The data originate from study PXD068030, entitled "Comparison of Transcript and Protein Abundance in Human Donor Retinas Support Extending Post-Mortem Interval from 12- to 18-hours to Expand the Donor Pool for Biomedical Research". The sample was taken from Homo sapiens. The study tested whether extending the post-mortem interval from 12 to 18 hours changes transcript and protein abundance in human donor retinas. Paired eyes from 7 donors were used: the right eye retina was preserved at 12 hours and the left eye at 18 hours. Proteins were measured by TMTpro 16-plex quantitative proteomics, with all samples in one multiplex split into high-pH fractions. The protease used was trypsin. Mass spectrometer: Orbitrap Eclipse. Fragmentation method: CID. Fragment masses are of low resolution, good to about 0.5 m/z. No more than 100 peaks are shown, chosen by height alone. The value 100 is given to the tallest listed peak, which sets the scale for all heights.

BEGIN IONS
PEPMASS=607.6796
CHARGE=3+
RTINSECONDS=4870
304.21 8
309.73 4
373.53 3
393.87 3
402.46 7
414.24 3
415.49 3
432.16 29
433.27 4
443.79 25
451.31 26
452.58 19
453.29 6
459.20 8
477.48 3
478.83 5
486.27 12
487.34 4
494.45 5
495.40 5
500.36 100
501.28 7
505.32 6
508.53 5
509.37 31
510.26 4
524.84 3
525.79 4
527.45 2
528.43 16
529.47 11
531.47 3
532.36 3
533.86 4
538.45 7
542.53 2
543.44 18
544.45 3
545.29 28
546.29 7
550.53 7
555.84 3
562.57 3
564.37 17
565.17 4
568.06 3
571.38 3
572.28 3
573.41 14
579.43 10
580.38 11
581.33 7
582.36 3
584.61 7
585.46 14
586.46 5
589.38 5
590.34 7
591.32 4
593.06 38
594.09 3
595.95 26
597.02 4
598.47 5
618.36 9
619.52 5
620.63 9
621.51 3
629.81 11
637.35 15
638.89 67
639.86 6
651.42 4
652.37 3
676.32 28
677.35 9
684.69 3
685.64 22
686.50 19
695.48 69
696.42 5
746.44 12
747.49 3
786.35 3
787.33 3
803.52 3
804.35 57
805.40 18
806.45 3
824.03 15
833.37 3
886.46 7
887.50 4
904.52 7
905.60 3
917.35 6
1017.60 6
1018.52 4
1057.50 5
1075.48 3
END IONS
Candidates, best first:
1) [+304.2071]-SLLQGTIQMIQER (very high)
Mods: a TMTpro tag on the N-terminus; Molecular formula: C72[13C]7H138N20[15N]2O24S; Precursor mass error: +1.0 ppm; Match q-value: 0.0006; Neutral mass: 1820.017 Da
What each peak is: 304.21 y2, 432.16 y3, 433.27 y3 13C, 443.79 b6-H2O++, 459.20 y7++, 500.36 b7-H2O++, 505.32 b2, 509.37 b7++, 545.29 y4, 546.29 y4 13C, 564.37 b8-H2O++, 573.41 b8++, 618.36 b3, 629.81 b9-H2O++, 638.89 b9++, 676.32 y5, 677.35 y5 13C, 695.48 b10++, 746.44 b4, 747.49 b4 13C, 803.52 b5, 804.35 y6, 805.40 y6 13C, 824.03 b12++, 904.52 b6, 905.60 b6 13C, 1017.60 b7, 1075.48 y9